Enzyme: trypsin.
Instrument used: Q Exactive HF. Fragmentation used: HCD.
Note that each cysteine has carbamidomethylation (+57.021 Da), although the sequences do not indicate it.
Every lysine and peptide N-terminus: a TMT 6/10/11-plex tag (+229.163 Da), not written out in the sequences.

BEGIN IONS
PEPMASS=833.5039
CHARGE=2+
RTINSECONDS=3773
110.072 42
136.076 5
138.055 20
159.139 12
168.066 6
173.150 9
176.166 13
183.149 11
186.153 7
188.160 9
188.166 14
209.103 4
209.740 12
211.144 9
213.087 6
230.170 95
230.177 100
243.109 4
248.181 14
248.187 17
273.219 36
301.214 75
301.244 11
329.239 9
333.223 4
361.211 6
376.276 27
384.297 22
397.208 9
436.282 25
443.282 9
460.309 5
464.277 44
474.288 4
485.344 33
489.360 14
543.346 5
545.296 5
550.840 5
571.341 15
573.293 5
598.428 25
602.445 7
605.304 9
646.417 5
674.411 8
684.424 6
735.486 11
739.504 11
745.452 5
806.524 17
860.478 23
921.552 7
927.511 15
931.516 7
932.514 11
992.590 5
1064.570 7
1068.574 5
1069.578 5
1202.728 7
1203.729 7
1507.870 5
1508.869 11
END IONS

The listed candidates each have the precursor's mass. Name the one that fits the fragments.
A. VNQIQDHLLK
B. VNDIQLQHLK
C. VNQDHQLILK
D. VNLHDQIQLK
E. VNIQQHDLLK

Option: A; peptide: VNQIQDHLLK.

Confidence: firm, 99%
Annotation:
- 110.072: imm H
- 230.170: whole tag
- 301.244: a1
- 329.239: b1
- 376.276: y1
- 443.282: b2
- 489.360: y2
- 543.346: a3
- 571.341: b3
- 602.445: y3
- 684.424: b4
- 739.504: y4
- 927.511: b6
- 1064.570: b7